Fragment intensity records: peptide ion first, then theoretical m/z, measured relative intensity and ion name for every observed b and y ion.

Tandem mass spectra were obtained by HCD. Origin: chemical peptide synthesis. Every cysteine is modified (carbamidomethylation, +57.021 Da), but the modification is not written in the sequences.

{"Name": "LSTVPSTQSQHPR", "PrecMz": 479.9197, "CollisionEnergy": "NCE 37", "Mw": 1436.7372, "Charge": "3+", "MZ": [175.119,201.123,205.119,272.172,302.171,312.664,376.694,409.231,427.217,470.733,519.260,537.289,568.794,624.321,752.380,853.427,940.460,1037.512,1136.581], "relInt": [0.17,0.29,0.02,0.95,0.07,0.03,0.05,0.37,0.18,0.27,1.00,0.21,0.03,0.81,0.49,0.67,0.97,0.91,0.02], "assignment": ["y1+","b2+","y3++","y2+","b3+","y5++","y6++","y3+","y7++","y8++","y9++","y4+","y10++","y5+","y6+","y7+","y8+","y9+","y10+"]}

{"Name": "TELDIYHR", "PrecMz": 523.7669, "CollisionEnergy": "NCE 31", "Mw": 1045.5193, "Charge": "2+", "MZ": [175.119,231.098,294.666,312.178,344.182,352.180,408.722,459.209,475.241,588.325,703.352,816.436,945.479], "relInt": [0.19,0.70,0.06,0.12,0.06,0.08,0.10,0.08,0.31,0.43,0.70,1.00,0.06], "assignment": ["y1+","b2+","y4++","y2+","b3+","y5++","y6++","b4+","y3+","y4+","y5+","y6+","y7+"]}

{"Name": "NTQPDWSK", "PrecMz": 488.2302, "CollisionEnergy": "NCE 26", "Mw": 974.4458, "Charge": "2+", "MZ": [147.113,216.098,234.145,344.156,420.224,431.209,535.251,632.304,760.362,861.410], "relInt": [0.21,0.16,0.07,0.06,0.11,0.03,0.04,1.00,0.12,0.04], "assignment": ["y1+","b2+","y2+","b3+","y3+","y7++","y4+","y5+","y6+","y7+"]}

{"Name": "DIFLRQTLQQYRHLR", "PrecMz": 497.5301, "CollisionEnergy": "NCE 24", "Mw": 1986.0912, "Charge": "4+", "MZ": [229.118,500.283,500.775,537.978,557.317,587.001,607.841], "relInt": [0.06,0.03,0.03,0.11,0.02,1.00,0.01], "assignment": ["b2+","y11+++","y7++","y12+++","y8++","y13+++","y9++"]}

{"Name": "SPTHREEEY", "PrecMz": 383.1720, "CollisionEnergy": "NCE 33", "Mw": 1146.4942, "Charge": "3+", "MZ": [182.081,185.092,212.103,286.140,290.154,354.675,419.196,423.199,431.688,482.212,483.717,530.738,579.300,725.310,837.385,862.369,963.417], "relInt": [1.00,0.25,0.03,0.05,0.06,0.15,0.50,0.06,0.10,0.04,0.13,0.05,0.05,0.06,0.12,0.12,0.10], "assignment": ["y1+","b2+","b4++","b3+","b5++","b6++","b7++","b4+","y6++","y7++","b8++","y8++","b5+","y5+","b7+","y6+","y7+"]}

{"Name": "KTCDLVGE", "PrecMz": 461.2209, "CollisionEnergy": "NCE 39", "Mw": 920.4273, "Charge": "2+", "MZ": [148.060,205.082,230.150,253.107,304.150,390.181,505.208,618.292,717.360], "relInt": [1.00,1.00,0.05,0.02,0.02,0.09,0.46,0.27,0.04], "assignment": ["y1+","y2+","b2+","b4++","y3+","b3+","b4+","b5+","b6+"]}

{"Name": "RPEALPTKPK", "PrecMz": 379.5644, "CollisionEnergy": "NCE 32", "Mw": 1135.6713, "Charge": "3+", "MZ": [147.113,244.166,254.161,285.684,372.261,383.204,442.266,454.241,473.308,567.325,570.361], "relInt": [0.03,0.35,0.08,0.16,0.09,0.45,0.02,1.00,0.12,0.14,0.35], "assignment": ["y1+","y2+","b2+","y5++","y3+","b3+","y8++","b4+","y4+","b5+","y5+"]}

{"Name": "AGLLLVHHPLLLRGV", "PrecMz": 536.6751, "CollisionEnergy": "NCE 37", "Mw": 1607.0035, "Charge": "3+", "MZ": [129.066,242.150,331.209,355.234,384.261,444.293,452.790,468.318,521.319,557.377,570.854,627.396,670.461,683.938,704.445,740.480,767.514,768.990,841.504,904.573,1041.632,1140.700], "relInt": [0.04,0.27,0.03,0.05,0.08,0.09,0.18,0.01,0.17,0.13,0.08,0.14,0.09,0.13,0.01,0.01,1.00,0.03,0.01,0.29,0.08,0.02], "assignment": ["b2+","b3+","y3+","b4+","y7++","y4+","y8++","b5+","y9++","y5+","y10++","y11++","y6+","y12++","b7+","y13++","y7+","y14++","b8+","y8+","y9+","y10+"]}

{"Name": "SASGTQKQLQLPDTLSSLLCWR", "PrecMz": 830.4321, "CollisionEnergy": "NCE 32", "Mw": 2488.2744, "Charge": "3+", "MZ": [159.076,175.119,246.108,361.198,394.698,404.178,451.241,515.270,521.229,532.236,571.812,634.313,660.331,674.340,728.376,730.882,747.397,784.918,788.390,834.429,901.474,921.461,979.530,1029.532,1034.545,1135.593,1142.616,1166.110,1250.620,1347.673,1460.757], "relInt": [0.14,0.10,0.05,0.11,0.05,0.02,0.11,0.15,0.29,0.04,0.08,0.39,0.06,0.23,0.05,0.05,0.22,0.01,0.20,0.44,0.24,1.00,0.02,0.30,0.23,0.24,0.41,0.01,0.17,0.93,0.07], "assignment": ["b2+","y1+","b3+","y2+","b8++","b5+","b9++","b10++","y3+","b6+","b11++","y4+","b7+","y11++","b14++","y12++","y5+","b15++","b8+","y6+","b9+","y7+","y16++","b10+","y8+","y9+","b11+","y20++","y10+","y11+","y12+"]}

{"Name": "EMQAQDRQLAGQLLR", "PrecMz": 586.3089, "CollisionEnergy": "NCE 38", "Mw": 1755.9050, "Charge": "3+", "MZ": [175.119,261.090,288.203,389.149,401.287,527.828,529.346,585.341,586.367,649.370,657.404,684.889,748.918,770.488,814.438,859.373,898.547,987.431], "relInt": [0.43,0.04,0.08,0.03,0.12,0.44,0.07,0.29,0.64,0.46,0.61,1.00,0.60,0.16,0.05,0.02,0.11,0.01], "assignment": ["y1+","b2+","y2+","b3+","y3+","y9++","y4+","y10++","y5+","y11++","y6+","y12++","y13++","y7+","y14++","b7+","y8+","b8+"]}

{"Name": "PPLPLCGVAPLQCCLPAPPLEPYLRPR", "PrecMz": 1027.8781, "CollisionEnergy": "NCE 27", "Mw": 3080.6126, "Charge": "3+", "MZ": [308.197,401.240,619.356,703.401,905.491,1089.072,1202.635,1282.650,1387.719], "relInt": [0.60,0.40,0.20,0.20,0.20,0.20,0.20,0.20,1.00], "assignment": ["b3+","y6++","y10++","y12++","b9+","y18++","y21++","y22++","y24++"]}

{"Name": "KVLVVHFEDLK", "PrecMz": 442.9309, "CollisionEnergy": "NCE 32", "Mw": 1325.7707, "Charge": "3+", "MZ": [147.113,228.171,260.197,338.729,341.255,375.224,394.701,440.323,444.235,476.784,493.769,504.266,534.298,539.392,550.311,599.845,651.335,676.450,788.394,887.462,986.531,1067.588,1099.615], "relInt": [1.00,0.09,1.00,0.14,0.06,0.23,0.60,0.17,0.40,0.06,0.23,0.29,0.23,0.23,0.43,0.20,0.83,0.11,0.60,0.43,0.23,0.06,0.03], "assignment": ["y1+","b2+","y2+","b6++","b3+","y3+","y6++","b4+","y7++","b8++","y8++","y4+","b9++","b5+","y9++","y10++","y5+","b6+","y6+","y7+","y8+","b9+","y9+"]}